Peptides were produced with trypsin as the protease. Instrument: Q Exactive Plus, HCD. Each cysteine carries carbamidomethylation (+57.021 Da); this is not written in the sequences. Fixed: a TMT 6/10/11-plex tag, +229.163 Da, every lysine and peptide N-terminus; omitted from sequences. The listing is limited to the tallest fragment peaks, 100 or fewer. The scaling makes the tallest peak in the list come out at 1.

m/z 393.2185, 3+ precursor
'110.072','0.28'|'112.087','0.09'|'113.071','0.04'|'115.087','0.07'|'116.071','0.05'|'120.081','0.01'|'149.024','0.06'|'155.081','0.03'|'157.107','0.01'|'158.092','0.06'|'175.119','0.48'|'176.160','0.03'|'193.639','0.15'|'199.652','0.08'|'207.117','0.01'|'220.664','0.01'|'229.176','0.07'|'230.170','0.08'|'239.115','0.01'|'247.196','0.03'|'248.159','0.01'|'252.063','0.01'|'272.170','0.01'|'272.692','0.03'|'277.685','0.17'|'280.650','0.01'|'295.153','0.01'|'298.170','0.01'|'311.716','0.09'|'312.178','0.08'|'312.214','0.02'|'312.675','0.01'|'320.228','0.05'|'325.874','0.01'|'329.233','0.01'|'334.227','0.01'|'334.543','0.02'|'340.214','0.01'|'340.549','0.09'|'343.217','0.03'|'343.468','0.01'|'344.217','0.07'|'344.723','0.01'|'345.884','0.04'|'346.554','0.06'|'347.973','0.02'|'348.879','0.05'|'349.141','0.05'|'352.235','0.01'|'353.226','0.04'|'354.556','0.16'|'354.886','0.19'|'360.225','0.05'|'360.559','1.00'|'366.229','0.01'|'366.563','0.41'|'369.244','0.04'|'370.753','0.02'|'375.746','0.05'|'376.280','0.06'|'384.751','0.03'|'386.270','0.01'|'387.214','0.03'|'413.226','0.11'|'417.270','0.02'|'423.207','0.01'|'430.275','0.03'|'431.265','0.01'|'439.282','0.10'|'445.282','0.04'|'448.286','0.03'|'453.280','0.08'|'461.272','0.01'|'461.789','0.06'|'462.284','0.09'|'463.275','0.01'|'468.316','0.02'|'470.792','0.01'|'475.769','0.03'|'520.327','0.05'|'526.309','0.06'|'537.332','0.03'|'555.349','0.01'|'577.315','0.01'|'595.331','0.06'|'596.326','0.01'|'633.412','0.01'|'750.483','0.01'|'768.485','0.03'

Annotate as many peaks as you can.
Imm-H: 110.072
Imm-R-NH3: 112.087
y1-H2O: 157.107
y1-NH3: 158.092
y1: 175.119
b1++: 193.639
y3++: 207.117
whole tag: 230.170
int(TH): 239.115
b3-H3PO4++: 277.685
y2-NH3: 295.153
y5-H3PO4++: 298.170
y2: 312.178
b4-H3PO4++: 334.227
p-H3PO4+++: 360.559
b5-H3PO4++: 384.751
b1: 386.270
p-H2O+++: 387.214
y3: 413.226
b6-H3PO4++: 453.280
b2-NH3: 468.316
y4: 526.309
y5-H3PO4: 595.331

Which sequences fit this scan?
RVS[Phospho]LTHR, very strong

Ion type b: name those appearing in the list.
b1.

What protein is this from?
Protein phosphatase 1 regulatory subunit 16A (Ppp1r16a, Q923M0), residues 351 to 357; the same sequence is also encoded elsewhere (other genes: 1).

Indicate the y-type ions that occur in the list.
y1, y2, y3 and y4.